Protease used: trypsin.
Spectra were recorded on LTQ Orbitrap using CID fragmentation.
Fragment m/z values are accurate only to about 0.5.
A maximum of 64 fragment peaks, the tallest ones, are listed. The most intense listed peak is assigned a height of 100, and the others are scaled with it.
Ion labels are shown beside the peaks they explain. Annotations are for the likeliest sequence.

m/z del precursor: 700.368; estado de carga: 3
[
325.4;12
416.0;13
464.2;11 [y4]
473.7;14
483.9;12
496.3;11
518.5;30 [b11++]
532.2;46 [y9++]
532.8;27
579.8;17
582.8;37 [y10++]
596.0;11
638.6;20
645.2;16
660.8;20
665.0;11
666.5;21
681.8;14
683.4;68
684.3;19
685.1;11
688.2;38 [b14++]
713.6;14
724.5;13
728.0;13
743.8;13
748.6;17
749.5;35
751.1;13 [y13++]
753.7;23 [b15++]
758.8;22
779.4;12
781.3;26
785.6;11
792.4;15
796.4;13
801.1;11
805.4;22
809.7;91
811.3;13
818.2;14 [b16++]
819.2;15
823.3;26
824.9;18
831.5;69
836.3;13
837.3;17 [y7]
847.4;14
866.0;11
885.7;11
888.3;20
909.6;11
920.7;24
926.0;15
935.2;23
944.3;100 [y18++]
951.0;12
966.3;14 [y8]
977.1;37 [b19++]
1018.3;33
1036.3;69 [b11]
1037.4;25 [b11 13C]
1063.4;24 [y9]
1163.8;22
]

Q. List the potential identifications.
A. {"IVTIGGGSSYTPELMEGFIK": "99%"}

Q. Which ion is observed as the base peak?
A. mz=944.3; ion=y18++; description=the last 18 residues (TIGGGSSYTPELMEGFIK), charge 2+

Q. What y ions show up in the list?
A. y4, y7, y8, y9, y10, y13 and y18.